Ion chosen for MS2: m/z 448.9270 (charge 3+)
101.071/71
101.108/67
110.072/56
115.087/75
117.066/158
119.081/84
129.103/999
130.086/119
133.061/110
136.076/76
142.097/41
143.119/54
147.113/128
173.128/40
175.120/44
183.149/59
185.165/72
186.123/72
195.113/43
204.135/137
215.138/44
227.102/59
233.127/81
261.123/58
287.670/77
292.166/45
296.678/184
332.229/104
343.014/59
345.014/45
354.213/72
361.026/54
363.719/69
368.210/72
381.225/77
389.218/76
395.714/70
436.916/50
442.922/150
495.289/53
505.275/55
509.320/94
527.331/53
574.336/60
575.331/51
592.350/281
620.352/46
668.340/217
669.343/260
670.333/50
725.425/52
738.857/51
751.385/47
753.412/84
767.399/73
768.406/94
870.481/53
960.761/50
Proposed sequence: ELRKPEPYKGK 99%
Molecular formula: C61H101N17O17
Theoretical neutral mass: 1343.7561 Da
Mass error: +2.3 ppm
Matched intensity: 51%
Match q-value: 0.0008
Protein: Large ribosomal subunit protein uL6 (rplF, B0MGV2)
Location: 151-161
Taxon: Anaerostipes caccae
Precursor neutral mass: 1343.759 Da
Annotation: 129.103 is y1-H2O, 592.350 is y5, 296.678 is y5(2+), 442.922 is parent-H2O(3+), 204.135 is y2, 147.113 is y1, 130.086 is y1-NH3, 332.229 is y3, 509.320 is b4-H2O, 753.412 is b6, 381.225 is b3-H2O, 389.218 is int PYK, 136.076 is imm Y, 186.123 is y2-H2O, 368.210 is b6-H2O(2+), 101.108 is imm K, 495.289 is y4, 527.331 is b4, 215.138 is a2

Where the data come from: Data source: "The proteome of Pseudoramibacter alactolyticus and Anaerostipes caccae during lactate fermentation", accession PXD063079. The study covers Anaerostipes caccae and Pseudoramibacter alactolyticus. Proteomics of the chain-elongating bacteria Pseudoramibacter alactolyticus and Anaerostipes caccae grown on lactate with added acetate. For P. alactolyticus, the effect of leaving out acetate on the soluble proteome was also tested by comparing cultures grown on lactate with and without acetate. Recorded for this sample: material: cells; time: mid-exponential phase. Protease for the digest: trypsin. Fragmentation: HCD; instrument: Q Exactive.